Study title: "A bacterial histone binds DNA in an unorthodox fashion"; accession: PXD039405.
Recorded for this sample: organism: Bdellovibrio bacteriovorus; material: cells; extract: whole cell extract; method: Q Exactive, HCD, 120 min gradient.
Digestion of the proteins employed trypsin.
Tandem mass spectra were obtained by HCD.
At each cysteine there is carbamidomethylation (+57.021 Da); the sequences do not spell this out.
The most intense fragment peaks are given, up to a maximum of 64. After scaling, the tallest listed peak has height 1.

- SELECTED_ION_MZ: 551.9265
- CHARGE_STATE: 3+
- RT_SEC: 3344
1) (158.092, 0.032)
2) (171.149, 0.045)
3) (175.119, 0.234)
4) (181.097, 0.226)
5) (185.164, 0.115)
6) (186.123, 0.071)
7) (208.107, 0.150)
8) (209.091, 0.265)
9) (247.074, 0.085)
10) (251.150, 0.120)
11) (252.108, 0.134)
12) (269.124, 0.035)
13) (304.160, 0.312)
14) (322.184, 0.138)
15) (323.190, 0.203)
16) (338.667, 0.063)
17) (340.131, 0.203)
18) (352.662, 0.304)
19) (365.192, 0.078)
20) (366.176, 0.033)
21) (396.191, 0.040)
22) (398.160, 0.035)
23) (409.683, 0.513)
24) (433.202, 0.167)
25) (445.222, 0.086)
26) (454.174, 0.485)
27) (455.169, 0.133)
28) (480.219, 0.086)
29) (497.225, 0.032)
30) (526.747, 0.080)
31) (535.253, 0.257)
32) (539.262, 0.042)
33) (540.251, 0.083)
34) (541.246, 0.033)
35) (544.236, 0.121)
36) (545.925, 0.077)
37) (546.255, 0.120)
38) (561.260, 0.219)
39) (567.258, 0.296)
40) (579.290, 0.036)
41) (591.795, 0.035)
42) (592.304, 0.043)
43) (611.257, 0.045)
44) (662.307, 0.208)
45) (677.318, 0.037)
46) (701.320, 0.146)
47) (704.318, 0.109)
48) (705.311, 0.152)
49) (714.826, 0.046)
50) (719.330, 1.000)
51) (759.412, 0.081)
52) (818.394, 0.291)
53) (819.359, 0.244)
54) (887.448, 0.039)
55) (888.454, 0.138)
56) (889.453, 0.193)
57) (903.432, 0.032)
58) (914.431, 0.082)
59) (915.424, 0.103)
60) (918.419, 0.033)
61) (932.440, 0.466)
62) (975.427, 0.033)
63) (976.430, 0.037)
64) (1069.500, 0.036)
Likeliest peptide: QPMDIHNVGTQEER
Conf.: almost certain, 99%
Mods: none | Chemical formula: C67H108N22O25S | Calculated mass: 1652.7577 Da | Error: +0.0 ppm | Intensity explained: 73% | Backbone bonds with an ion: 11 of 13 | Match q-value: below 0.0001 | Source protein: Oligopeptide ABC transporter, ATP-binding protein (appF, Q6ML32) | Protein positions: 120-133 | Species: Bdellovibrio bacteriovorus | Order not fixed by the main ion series: Q1-P2, M3-D4
Peak assignments: 158.092 (y(1)-NH3), 175.119 (y(1)), 208.107 (b(2)-H2O), 209.091 (b(2)-NH3), 247.074 (internal MD), 251.150 (internal IH), 252.108 (internal HN), 304.160 (y(2)), 340.131 (b(3)-NH3), 352.662 (b(6)-H2O^2), 365.192 (internal IHN), 366.176 (internal DIH), 409.683 (b(7)-H2O^2), 433.202 (y(3)), 454.174 (b(4)-H2O), 480.219 (internal DIHN), 535.253 (y(9)^2), 544.236 (y(4)-NH3), 545.925 (parent-H2O^3), 546.255 (parent-NH3^3), 561.260 (y(4)), 567.258 (b(5)-H2O), 591.795 (y(10)^2), 662.307 (y(5)), 701.320 (y(6)-H2O), 704.318 (b(6)-H2O), 714.826 (y(12)^2), 719.330 (y(6)), 818.394 (y(7)), 914.431 (y(8)-H2O), 915.424 (y(8)-NH3), 918.419 (b(8)-NH3), 932.440 (y(8)), 975.427 (b(9)-NH3), 976.430 (b(9)-NH3+i), 1069.500 (y(9))